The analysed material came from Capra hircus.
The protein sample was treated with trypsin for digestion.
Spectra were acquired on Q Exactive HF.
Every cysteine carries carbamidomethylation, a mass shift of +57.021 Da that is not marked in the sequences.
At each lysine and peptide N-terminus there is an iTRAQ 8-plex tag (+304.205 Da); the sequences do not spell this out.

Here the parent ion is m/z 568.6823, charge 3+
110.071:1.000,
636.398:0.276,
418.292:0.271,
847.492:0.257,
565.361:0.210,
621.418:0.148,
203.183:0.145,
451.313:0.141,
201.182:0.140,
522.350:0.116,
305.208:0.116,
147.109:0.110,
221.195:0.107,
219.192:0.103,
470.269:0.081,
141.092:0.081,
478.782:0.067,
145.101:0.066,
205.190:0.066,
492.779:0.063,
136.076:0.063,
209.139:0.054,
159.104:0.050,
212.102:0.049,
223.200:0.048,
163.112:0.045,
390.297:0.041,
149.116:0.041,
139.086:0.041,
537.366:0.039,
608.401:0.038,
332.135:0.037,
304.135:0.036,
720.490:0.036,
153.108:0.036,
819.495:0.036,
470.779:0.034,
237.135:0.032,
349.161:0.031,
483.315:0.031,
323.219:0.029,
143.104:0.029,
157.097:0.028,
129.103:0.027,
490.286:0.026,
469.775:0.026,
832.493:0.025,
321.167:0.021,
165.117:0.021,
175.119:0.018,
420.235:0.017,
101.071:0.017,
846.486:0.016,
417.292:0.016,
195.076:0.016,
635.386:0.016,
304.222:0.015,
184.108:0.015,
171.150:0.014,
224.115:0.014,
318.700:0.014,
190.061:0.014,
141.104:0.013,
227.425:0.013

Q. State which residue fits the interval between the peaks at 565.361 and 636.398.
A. Here the gap is 71.037, a match for alanine (A) with its residue mass of 71.037.

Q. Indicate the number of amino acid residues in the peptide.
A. It has 10 residues.

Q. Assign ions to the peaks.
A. 110.07 is imm(H), 636.40 is b3, 418.29 is b1, 847.49 is b5, 565.36 is b2, 621.42 is y3, 451.31 is y1, 522.35 is y2, 305.21 is whole tag, 492.78 is b6++, 209.14 is internal-HV-CO, 212.10 is internal-PN, 390.30 is a1, 537.37 is a2, 608.40 is a3, 720.49 is y4, 819.50 is a5, 237.14 is internal-HV, 349.16 is internal-PNH, 184.11 is internal-PN-CO

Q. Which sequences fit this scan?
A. IFAPNHVVAK
Certainty: very high, 99%

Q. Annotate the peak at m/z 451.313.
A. Assignment for m/z 451.313: y1, i.e. the last residue (K), charge 1+.

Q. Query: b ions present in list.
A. b1, b2, b3, b5 and b6.